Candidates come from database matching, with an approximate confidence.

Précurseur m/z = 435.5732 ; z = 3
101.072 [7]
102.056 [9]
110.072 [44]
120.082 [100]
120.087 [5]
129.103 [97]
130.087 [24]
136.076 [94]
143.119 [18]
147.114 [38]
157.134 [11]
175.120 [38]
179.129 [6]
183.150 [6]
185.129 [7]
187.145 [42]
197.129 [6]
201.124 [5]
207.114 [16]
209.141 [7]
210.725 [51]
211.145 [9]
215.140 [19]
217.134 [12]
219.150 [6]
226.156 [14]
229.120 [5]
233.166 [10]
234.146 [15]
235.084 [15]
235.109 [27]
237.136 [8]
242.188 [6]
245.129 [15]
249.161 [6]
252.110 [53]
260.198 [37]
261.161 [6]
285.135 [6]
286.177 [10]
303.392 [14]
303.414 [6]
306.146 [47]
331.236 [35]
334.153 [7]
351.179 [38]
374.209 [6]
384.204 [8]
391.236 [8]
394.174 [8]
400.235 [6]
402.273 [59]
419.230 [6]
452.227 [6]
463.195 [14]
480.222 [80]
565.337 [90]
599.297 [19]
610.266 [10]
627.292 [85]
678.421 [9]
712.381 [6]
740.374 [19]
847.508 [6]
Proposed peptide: NHVEFIYAALK (0.99)
Mods: none; Share of listed intensity explained: 77%; Cleavages seen: 9 of 10; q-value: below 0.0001; From protein: Evolutionarily conserved signaling intermediate in Toll pathway, mitochondrial (ECSIT, Q9U6M0); Location: 85-95; Order taken from the database: N1-H2
Interpreted peaks: 102.056 = immonium E | 110.072 = immonium H | 120.082 = immonium F | 129.103 = y1-H2O | 130.087 = y1-NH3 | 136.076 = immonium Y | 147.114 = y1 | 157.134 = int AL-CO | 185.129 = int AL | 201.124 = int VE-CO | 207.114 = int YA-CO | 209.141 = int HV-CO | 229.120 = int VE | 233.166 = int FI-CO | 235.084 = b2-NH3 | 235.109 = int YA | 237.136 = int HV | 242.188 = y2-H2O | 252.110 = b2 | 260.198 = y2 | 261.161 = int FI | 306.146 = int YAA | 331.236 = y3 | 334.153 = b3-NH3 | 351.179 = b3 | 402.273 = y4 | 419.230 = int IYAA | 452.227 = b7++ | 463.195 = b4-NH3 | 480.222 = b4 | 565.337 = y5 | 599.297 = a5 | 610.266 = b5-NH3 | 627.292 = b5 | 678.421 = y6 | 712.381 = a6 | 740.374 = b6

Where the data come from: The sample under study is from Drosophila melanogaster. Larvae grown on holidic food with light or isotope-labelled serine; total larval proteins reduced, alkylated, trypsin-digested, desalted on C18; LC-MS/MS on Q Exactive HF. The digesting enzyme was trypsin. The data were collected using HCD fragmentation.